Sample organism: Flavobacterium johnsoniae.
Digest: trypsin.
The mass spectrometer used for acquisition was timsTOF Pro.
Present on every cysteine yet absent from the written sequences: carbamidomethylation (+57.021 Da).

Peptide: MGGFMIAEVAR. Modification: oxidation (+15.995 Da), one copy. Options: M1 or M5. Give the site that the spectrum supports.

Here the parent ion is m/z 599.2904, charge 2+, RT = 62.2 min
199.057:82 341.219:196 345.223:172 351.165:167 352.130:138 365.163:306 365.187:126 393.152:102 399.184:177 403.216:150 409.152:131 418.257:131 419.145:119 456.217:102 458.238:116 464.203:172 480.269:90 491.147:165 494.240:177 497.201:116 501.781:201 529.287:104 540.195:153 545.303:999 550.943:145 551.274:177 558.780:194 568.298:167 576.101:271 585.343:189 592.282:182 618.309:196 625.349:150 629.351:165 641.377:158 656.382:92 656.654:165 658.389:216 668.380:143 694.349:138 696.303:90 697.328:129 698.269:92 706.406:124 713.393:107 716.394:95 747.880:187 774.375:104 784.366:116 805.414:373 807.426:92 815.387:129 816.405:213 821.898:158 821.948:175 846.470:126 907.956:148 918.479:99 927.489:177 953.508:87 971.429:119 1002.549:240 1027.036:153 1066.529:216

Modification at M5 explains y7^2 at 403.216, y7 at 805.414 and y10 at 1066.529; modification at M1 does not. The site is M5: MGGFM[+15.9949]IAEVAR.

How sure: confident
What each peak is: {"y3": 345.223, "y5": 545.303, "y6": 658.389, "y7": 805.414, "y7^2": 403.216, "y10": 1066.529, "b4": 393.152, "b5": 540.195, "a4": 365.163, "int GFM[+15.9949]": 352.130, "int GGFM[+15.9949]": 409.152}